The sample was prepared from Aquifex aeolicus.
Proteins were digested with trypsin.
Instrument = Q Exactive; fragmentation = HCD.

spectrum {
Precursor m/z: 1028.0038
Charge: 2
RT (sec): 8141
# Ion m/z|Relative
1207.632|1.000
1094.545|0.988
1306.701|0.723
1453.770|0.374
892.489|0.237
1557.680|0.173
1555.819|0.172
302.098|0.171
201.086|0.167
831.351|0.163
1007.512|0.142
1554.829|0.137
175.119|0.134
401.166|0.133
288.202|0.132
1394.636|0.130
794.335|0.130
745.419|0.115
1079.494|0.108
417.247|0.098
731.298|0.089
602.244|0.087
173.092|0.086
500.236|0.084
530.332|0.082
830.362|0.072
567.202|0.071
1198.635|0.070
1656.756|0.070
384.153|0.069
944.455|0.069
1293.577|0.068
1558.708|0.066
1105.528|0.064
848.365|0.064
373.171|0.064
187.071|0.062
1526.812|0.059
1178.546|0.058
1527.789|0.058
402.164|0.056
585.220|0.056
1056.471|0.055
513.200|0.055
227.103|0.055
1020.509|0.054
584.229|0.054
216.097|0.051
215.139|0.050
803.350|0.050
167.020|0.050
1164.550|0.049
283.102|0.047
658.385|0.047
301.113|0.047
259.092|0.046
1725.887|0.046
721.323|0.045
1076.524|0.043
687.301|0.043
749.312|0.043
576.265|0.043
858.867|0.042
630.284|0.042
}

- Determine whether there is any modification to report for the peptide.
  The answer is no.

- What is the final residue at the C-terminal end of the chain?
  The residue is arginine (R).

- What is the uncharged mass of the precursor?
  Taking the proton mass 1.00728 off the m/z and then multiplying by 2 gives 2053.993 Da.

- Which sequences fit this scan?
  AEEGNTFVISDFSQIELR
Match probability: 99%

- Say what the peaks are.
  1207.632 (y10), 1094.545 (y9), 1306.701 (y11), 1453.770 (y12), 892.489 (y7), 1555.819 (y13 M+1), 201.086 (b2), 831.351 (b8-NH3), 1007.512 (y8), 1554.829 (y13), 175.119 (y1), 288.202 (y2), 745.419 (y6), 417.247 (y3), 731.298 (b7-H2O), 602.244 (b6), 173.092 (a2), 530.332 (y4), 830.362 (b8-H2O), 1293.577 (b12-NH3), 848.365 (b8), 402.164 (int EGNT), 585.220 (b6-NH3), 584.229 (b6-H2O), 216.097 (int NT), 283.102 (int EGN-H2O), 658.385 (y5), 301.113 (int EGN), 259.092 (int EE), 1725.887 (y15), 1076.524 (y9-H2O), 749.312 (b7)
Likely interfering peptide: DADVVYTDVWVSMGEENK (2+), giving 187.071 (b2), 302.098 (b3), 401.166 (b4), 500.236 (b5), 576.265 (y5), 794.335 (y7), 1178.546 (y10), 1557.680 (y13), 1656.756 (y14)